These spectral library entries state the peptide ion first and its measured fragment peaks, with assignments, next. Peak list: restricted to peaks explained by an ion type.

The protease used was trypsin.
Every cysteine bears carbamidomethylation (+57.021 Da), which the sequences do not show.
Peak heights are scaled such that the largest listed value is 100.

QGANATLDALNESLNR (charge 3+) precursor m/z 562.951
229.124   79 "a3"
272.142   36 "y2-NH3"
289.170   24 "y2"
314.145   25 "int. GANA"
354.154   50 "b4-NH3"
385.221   31 "y3-NH3"
402.245   30 "y3"
424.206   24 "b5-H2O"
425.189   60 "b5-NH3"
442.203   30 "b5"
472.251   26 "y4-NH3"
489.271   100 "y4"
507.234   44 "y9-H2O++"
525.246   48 "b6-H2O"
526.226   24 "b6-NH3"
618.304   55 "y5"
715.320   26 "y6-NH3"
732.367   93 "y6"
753.346   42 "b8-H2O"
771.366   20 "b8"
828.403   26 "y7-NH3"
845.423   43 "y7"
899.489   12 "y8-NH3"
916.458   18 "y8"
1014.455   24 "y9-NH3"
1031.522   39 "y9"
Confidence in the match: 99%

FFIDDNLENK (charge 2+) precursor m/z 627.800
120.085   100 "a1"
147.118   11 "y1"
229.121   8 "int. ID"
244.130   7 "y2-NH3"
261.156   12 "y2"
267.152   56 "a2"
345.107   20 "int. DDN"
357.181   7 "int. NLE"
372.187   11 "y3-H2O"
390.193   8 "y3"
458.188   8 "int. IDDN"
617.324   7 "y5"
732.368   4 "y6"
830.366   4 "y7-NH3"
847.378   24 "y7"
848.364   3 "b7-NH3"
943.414   4 "y8-NH3"
960.479   12 "y8"
1107.498   6 "y9"
Confidence in the match: 99%

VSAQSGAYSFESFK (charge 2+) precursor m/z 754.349
187.107   40 "b2"
287.136   46 "int. SAQ"
294.183   40 "y2"
346.137   40 "int. SFE-H2O"
364.144   27 "int. SFE"
381.217   100 "y3"
451.185   26 "int. SFES"
492.241   22 "y4-H2O"
510.253   27 "y4"
657.338   26 "y5"
744.342   46 "y6"
907.408   72 "y7"
978.475   20 "y8"
1035.464   50 "y9"
1104.503   13 "y10-H2O"
1122.516   73 "y10"
1233.520   13 "y11-NH3"
1390.608   13 "y13-H2O"
Confidence in the match: 99%

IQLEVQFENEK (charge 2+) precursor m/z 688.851
214.163   42 "a2"
225.129   100 "b2-NH3"
242.157   99 "b2"
258.154   56 "y2-H2O"
371.191   74 "int. QLE"
373.181   71 "y3-NH3"
390.211   92 "y3"
501.212   63 "y4-H2O"
519.245   63 "y4"
649.292   23 "y5-NH3"
666.326   57 "y5"
777.310   38 "y6-NH3"
794.354   57 "y6"
893.426   78 "y7"
1022.475   46 "y8"
1135.526   35 "y9"
Confidence in the match: 99%

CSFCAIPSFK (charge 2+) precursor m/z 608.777
130.085   13 "y1-NH3"
133.047   24 "a1"
147.111   13 "y1"
220.080   38 "a2"
248.063   16 "b2"
294.184   48 "y2"
367.157   13 "a3"
377.132   20 "b3-H2O"
379.144   19 "int. FCA"
381.201   16 "y3"
395.128   14 "b3"
460.263   13 "y4-H2O"
478.258   100 "y4"
822.418   21 "y7"
Confidence in the match: 99%